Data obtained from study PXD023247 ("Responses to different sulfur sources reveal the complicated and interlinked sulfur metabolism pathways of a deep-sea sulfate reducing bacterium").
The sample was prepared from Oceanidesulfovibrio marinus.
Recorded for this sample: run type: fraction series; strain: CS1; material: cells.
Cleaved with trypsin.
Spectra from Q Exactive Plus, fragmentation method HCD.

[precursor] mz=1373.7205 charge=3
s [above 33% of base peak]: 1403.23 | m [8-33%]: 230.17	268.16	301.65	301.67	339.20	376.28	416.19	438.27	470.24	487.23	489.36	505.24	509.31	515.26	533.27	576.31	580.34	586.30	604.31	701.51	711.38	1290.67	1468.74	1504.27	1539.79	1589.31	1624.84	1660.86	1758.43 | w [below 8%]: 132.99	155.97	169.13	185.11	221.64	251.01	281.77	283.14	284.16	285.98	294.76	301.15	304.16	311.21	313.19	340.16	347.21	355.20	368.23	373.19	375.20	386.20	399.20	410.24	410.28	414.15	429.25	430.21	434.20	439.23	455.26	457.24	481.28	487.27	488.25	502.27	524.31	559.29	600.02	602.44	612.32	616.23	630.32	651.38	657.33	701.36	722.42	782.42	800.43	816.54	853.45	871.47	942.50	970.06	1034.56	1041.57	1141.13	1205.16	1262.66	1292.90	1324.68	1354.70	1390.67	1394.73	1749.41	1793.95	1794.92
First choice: FGVSAAAPVAAVAAMPGAGGGEAAAEEEEK[TMT6plex]TEFDVILK[TMT6plex]
Confidence: very high
Modified residues: a TMT 6/10/11-plex tag on K30 and a TMT 6/10/11-plex tag on K38
Monoisotopic mass: 4118.1288 Da
Mass error: +2.6 ppm
Intensity explained: 57%
Cleavages seen: 17 of 37
From protein: Large ribosomal subunit protein bL12 (rplL, A0A6P1ZGX8)
Residues the ladder does not order: F1-V3, S4-A6, A14-M15, G17-A18, G19-F33
Labelled peaks:
230.17	cleaved tag
268.16	internal APV
283.14	internal PGAG
301.15	internal SAAA
304.16	b3
313.19	internal AAVA
339.20	internal AAPV
340.16	internal PGAGG
373.19	b4-H2O
376.28	y1
438.27	internal PVAAV
489.36	y2
509.31	internal PVAAVA
515.26	b6-H2O
533.27	b6
576.31	a7
586.30	b7-H2O
602.44	y3
604.31	b7
701.36	b8
701.51	y4
782.42	b9-H2O
800.43	b9
816.54	y5
853.45	b10-H2O
871.47	b10
942.50	b11
1041.57	b12
1290.67	y20 2+
1354.70	y22 2+
1394.73	y23-NH3 2+
1403.23	y23 2+
1504.27	y25 2+
1539.79	b18
1589.31	y27 2+
1624.84	y28 2+
1749.41	y31-H2O 2+
1758.43	y31 2+
1793.95	y32 2+